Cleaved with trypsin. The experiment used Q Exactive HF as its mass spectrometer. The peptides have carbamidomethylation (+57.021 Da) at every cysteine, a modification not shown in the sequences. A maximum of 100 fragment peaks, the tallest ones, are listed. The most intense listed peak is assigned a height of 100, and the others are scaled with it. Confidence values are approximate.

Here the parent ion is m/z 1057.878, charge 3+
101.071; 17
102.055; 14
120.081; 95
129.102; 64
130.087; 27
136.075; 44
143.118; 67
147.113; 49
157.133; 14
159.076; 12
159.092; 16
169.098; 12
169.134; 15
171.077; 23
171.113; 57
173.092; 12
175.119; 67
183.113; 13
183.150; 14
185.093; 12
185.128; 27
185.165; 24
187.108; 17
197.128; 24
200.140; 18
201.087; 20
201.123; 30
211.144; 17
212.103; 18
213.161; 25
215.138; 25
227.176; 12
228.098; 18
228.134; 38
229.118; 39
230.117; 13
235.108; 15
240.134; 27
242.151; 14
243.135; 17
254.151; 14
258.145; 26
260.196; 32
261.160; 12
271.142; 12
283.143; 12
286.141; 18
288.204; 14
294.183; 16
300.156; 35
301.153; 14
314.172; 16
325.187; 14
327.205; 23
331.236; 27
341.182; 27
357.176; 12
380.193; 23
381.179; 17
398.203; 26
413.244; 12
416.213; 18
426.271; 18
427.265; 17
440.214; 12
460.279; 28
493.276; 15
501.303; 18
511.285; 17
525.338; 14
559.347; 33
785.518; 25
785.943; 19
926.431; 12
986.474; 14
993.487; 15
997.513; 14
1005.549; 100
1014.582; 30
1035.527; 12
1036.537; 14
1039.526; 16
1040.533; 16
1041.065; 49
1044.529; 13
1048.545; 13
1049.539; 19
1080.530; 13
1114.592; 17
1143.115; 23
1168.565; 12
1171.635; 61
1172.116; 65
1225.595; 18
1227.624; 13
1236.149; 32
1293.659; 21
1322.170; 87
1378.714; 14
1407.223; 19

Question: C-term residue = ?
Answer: The residue is lysine (K).

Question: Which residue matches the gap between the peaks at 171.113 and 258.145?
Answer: Gap 87.032: serine (S), residue mass 87.032.

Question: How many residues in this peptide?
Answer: Number of residues: 31.

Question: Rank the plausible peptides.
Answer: GLSTGLGDEGGFAPNLDSNREALDLIVEAIK (very strong, 99%)

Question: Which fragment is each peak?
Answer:
* 102.055 = immonium E
* 120.081 = immonium F
* 129.102 = y1-H2O
* 130.087 = y1-NH3
* 143.118 = a2
* 147.113 = y1
* 157.133 = internal AL-CO
* 159.076 = internal TG
* 169.098 = internal AP
* 171.113 = b2
* 173.092 = internal EA-CO
* 183.113 = internal LS-H2O
* 185.128 = internal AL
* 185.165 = internal IV-CO
* 200.140 = internal NL-CO
* 201.087 = internal EA
* 201.123 = internal LS
* 212.103 = internal PN
* 213.161 = internal IV
* 227.176 = internal LI
* 228.134 = internal NL
* 229.118 = internal LD
* 240.134 = b3-H2O
* 258.145 = b3
* 260.196 = y2
* 283.143 = internal APN
* 286.141 = internal LGD
* 300.156 = internal ALD
* 314.172 = internal EAL
* 325.187 = internal PNL
* 331.236 = y3
* 341.182 = b4-H2O
* 398.203 = b5-H2O
* 416.213 = b5
* 440.214 = internal PNLD
* 460.279 = y4
* 511.285 = b6-H2O
* 559.347 = y5
* 785.518 = y7
* 785.943 = y14++
* 926.431 = b11-H2O
* 1005.549 = y18++
* 1041.065 = y19++
* 1114.592 = y20++
* 1143.115 = y21++
* 1171.635 = y22++
* 1227.624 = y23-NH3++
* 1236.149 = y23++
* 1293.659 = y24++
* 1322.170 = y25++
* 1378.714 = y26++
* 1407.223 = y27++